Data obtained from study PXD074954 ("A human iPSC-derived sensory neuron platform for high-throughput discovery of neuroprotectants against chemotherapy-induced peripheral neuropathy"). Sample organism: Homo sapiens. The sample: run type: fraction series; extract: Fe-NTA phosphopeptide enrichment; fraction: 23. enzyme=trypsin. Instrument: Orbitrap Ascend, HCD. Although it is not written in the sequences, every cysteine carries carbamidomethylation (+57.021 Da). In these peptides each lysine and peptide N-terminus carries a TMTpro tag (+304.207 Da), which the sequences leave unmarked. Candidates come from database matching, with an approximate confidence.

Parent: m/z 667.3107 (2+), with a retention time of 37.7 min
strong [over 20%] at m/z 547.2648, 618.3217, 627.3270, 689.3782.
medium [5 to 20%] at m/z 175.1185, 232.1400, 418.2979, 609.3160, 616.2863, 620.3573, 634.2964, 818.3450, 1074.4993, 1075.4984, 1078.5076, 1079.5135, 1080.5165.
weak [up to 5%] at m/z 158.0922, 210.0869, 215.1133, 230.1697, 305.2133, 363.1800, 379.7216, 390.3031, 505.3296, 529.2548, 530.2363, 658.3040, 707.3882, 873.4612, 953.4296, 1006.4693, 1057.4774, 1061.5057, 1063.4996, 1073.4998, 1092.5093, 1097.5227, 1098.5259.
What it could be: {"LSDS(ph)PSMGR": "99%"}
Chemical formula: C45[13C]7H90N13[15N]2O21PS; Calculated mass: 1332.6070 Da; Mass error: -0.1 ppm; Intensity explained: 65%; Bonds covered: 7 of 8; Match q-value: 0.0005; From protein: Protocadherin-7 (PCDH7, O60245); Protein's organism: Homo sapiens; Neutral mass: 1332.607 Da; Order not fixed by the main ion series: P5-S6
Identified fragments:
- 175.1185: y1 +R
- 232.1400: y2 +G
- 363.1800: y3 +M
- 547.2648: y5 +PS
- 418.2979: b1 +L
- 505.3296: b2 +S
- 620.3573: b3 +D
- 158.0922: y1-17
- 215.1133: y2-17
- 529.2548: y5-18
- 530.2363: y5-17
- 616.2863: y6-98
- 818.3450: y8-98
- 689.3782: b4-98
- 873.4612: b6-98
- 953.4296: b6-18
- 390.3031: a1
- 618.3217: precursor-98^2
- 658.3040: precursor-18^2
- 305.2133: whole tag